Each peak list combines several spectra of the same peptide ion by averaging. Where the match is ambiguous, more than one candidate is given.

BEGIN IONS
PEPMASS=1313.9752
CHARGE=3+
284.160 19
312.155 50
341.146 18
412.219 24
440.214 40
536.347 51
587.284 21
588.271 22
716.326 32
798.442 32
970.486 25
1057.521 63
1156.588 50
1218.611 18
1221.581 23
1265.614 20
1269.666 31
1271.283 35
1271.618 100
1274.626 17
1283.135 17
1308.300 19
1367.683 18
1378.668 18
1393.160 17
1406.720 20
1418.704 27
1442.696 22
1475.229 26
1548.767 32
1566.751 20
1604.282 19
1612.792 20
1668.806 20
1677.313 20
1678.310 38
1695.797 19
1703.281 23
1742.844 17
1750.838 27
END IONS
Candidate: GAPDVFEQFNTAVQKLEEIQEC(cam)HLVSGDFDYLLK
Probability correct: 0.99
Competing matches: nothing close
Mods: carbamidomethylation on C22 | Monoisotopic mass: 3938.9037 Da | Matched intensity: 77% | Bonds covered: 18 of 33 | Protein's organism: Escherichia coli | Order not fixed by the main ion series: G1-A2, P3-D4, N10-T11, A12-Q14, K15-Q20, G27-D28, F29-D30, Y31-K34
Explained peaks:
mz,ion
312.155,internal-PDV
341.146,b4
412.219,a5
440.214,b5
536.347,y4
587.284,b6
588.271,internal-PDVFE
716.326,b7
798.442,y6
970.486,y8
1057.521,y9
1156.588,y10
1218.611,y20++
1269.666,y11
1271.283,y32+++
1271.618,y32+++ isotope
1308.300,p-NH3+++
1367.683,y23++
1406.720,y12
1475.229,y25++
1548.767,y26++
1566.751,y13
1604.282,y27-NH3++
1612.792,y27++
1668.806,y28-NH3++
1677.313,y28++
1695.797,y14
1750.838,y29++

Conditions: The sample analysed here came from Escherichia coli. Fragmentation by HCD.